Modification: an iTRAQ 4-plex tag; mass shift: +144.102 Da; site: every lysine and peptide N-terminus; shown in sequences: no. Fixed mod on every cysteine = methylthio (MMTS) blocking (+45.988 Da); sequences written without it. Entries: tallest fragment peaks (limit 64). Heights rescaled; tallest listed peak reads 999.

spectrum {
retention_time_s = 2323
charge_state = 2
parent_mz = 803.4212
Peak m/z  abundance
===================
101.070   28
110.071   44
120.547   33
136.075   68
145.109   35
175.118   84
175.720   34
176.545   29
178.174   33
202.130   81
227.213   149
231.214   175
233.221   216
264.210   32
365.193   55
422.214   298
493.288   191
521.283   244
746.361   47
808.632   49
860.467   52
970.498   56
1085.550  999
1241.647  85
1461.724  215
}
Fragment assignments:
1085.550  y10
422.214  b3
521.283  b4
493.288  a4
1241.647  y12
175.118  y1
202.130  b1
136.075  imm Y
970.498  y9-H2O
365.193  b2
860.467  b7
145.109  whole tag
Candidate: GYGVPELNSAVAER [probable]
Modified residues: only the fixed ones; Formula: C67[13C]3H112N19[15N]O23; Calculated monoisotopic mass: 1604.8280 Da; Precursor error: -0.1 ppm; Explained intensity: 67%; Backbone bonds with an ion: 6 of 13; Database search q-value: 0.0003; Measured neutral mass: 1604.828 Da; Residues the ladder does not order: P5-L7, N8-E13

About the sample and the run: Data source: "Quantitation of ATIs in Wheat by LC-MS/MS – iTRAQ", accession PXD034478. Species in the dataset: Triticum aestivum and Triticum turgidum subsp. durum. Experimental condition: material: wholemeal flour (grain); extract: total extractable protein (50% 1-propanol, Tris-HCl, DTT), tryptic peptides; itraq mix: control cultivar (114, 116) and ATI-silenced line (115, 117). The digest was prepared with trypsin. The experiment used Q Exactive HF as its mass spectrometer.